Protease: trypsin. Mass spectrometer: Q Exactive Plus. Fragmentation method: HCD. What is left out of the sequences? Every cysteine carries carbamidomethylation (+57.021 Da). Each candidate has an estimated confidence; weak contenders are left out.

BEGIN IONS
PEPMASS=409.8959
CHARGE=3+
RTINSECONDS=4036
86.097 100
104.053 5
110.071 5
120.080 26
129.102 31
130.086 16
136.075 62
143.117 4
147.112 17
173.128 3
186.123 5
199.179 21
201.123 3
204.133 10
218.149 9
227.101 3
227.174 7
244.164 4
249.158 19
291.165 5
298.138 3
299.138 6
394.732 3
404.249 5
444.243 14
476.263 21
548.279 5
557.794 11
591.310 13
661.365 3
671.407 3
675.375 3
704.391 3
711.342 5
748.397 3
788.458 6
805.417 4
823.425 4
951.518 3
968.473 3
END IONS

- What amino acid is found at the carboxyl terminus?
  K, lysine.

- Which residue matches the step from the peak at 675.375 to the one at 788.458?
  The residue mass of leucine or isoleucine (L/I) is 113.084, which matches the gap of 113.083.

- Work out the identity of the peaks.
  imm L/I at 86.097; y_1-H2O at 129.102; y_1-NH3 at 130.086; imm Y at 136.075; y_1 at 147.112; internal LS-CO at 173.128; y_2-H2O at 186.123; internal LS at 201.123; y_2 at 204.133; a_2 at 249.158; y_3 at 291.165; y_7^2+ at 394.732; y_4 at 404.249; y_8^2+ at 476.263; internal YLRN(+0.98) at 548.279; y_9^2+ at 557.794; y_6 at 675.375; y_7 at 788.458; y_8 at 951.518

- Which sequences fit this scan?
  1. LYYLRN(+0.98)LSGK, probability 99%

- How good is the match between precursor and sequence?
  Calc. m/z 409.8959, error 0.0 ppm.